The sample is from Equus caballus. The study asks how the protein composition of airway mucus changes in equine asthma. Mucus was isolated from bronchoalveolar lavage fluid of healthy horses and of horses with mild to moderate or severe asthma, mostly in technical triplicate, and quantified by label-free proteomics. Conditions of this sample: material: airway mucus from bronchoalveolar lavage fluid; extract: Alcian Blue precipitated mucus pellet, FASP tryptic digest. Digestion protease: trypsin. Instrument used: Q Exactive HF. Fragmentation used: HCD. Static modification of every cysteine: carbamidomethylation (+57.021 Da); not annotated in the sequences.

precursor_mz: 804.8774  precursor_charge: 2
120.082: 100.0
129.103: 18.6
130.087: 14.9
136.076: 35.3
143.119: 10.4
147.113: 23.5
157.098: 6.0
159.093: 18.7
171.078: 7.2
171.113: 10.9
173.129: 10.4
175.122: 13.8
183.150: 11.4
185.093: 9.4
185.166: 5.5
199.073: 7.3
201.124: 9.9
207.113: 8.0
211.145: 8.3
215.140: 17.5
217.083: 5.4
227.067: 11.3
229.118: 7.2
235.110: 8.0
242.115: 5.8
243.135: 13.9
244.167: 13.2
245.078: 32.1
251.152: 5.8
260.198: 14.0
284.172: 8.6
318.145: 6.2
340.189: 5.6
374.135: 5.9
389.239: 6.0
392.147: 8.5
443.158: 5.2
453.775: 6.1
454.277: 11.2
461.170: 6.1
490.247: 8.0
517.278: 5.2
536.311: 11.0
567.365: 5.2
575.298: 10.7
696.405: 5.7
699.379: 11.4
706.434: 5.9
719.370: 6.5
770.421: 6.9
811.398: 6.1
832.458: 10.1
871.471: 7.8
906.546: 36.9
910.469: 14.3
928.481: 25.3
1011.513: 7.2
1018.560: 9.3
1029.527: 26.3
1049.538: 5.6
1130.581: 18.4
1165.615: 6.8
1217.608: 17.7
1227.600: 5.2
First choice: EDFSTTGTAYFEIK, 99%
Modified residues: none
Monoisotopic mass: 1607.7355 Da
Share of listed intensity explained: 59%
Cleavages seen: 12 of 13
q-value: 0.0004
Source protein: Complement C5 (C5, A0A9L0RMF3)
Organism: Equus caballus
Labelled peaks: 120.082 -> imm. F; 136.076 -> imm. Y; 245.078 -> b2+; 1029.527 -> y9+; 928.481 -> y8+; 147.113 -> y1+; 129.103 -> y1-H2O+; 1130.581 -> y10+; 1217.608 -> y11+; 215.140 -> internal-EI-CO; 130.087 -> y1-NH3+; 910.469 -> y8-H2O+; 260.198 -> y2+; 243.135 -> internal-EI; 699.379 -> y5+; 227.067 -> b2-H2O+; 536.311 -> y4+; 392.147 -> b3+; 207.113 -> internal-FS-CO; 235.110 -> internal-FS; 871.471 -> y7+; 1011.513 -> y9-H2O+; 770.421 -> y6+; 461.170 -> b4-H2O+; 389.239 -> y3+; 374.135 -> b3-H2O+; 217.083 -> a2+